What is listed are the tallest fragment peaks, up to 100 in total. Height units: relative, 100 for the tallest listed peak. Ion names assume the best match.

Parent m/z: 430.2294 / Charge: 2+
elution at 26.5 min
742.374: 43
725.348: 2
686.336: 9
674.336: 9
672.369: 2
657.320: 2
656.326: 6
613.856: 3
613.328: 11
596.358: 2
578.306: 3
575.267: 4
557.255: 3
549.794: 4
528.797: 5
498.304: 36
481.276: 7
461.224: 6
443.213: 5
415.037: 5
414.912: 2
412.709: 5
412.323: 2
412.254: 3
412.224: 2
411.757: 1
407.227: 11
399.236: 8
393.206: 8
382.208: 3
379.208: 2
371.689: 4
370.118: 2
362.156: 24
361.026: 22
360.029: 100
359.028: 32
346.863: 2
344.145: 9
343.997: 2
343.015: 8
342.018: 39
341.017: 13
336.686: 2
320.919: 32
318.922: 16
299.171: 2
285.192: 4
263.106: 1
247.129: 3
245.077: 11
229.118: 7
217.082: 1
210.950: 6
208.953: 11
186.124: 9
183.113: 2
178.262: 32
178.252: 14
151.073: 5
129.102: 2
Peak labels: y2 +EV 247.13, y3 +D 362.16, y4 +V 461.22, y5 +N 575.27, y6 +V 674.34, b2 +GK 186.12, b3 +V 285.19, b4 +N 399.24, b5 +V 498.30, b6 +D 613.33, b7 +E 742.37, b7^2 371.69, y2-H2O 229.12, y3-H2O 344.15, y4-H2O 443.21, y5-H2O 557.26, y6-H2O 656.33, y7-NH3^2 393.21, b4-NH3 382.21, b5-NH3 481.28, b7-NH3 725.35
Peptide call: GKVNVDEV 99%
Mods: none
Chemical formula: C36H62N10O14
Mass error: -0.5 ppm
Intensity explained: 33%
Bond coverage: 6 of 7
Source protein: Hemoglobin subunit beta (HBB, P68871)
Residues: 17-24
Organism: Homo sapiens
Neutral mass: 858.444 Da
Stretches of unproven order: G1-K2

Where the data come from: The biological source of the sample is Homo sapiens. The sample: material: brain tumor tissue; clinical group: medulloblastoma; extract: HLA class I immunoprecipitation (W6/32). Which protease was used? None; the peptides were measured undigested. Fragment spectra were generated by CID and measured on Orbitrap Fusion Lumos.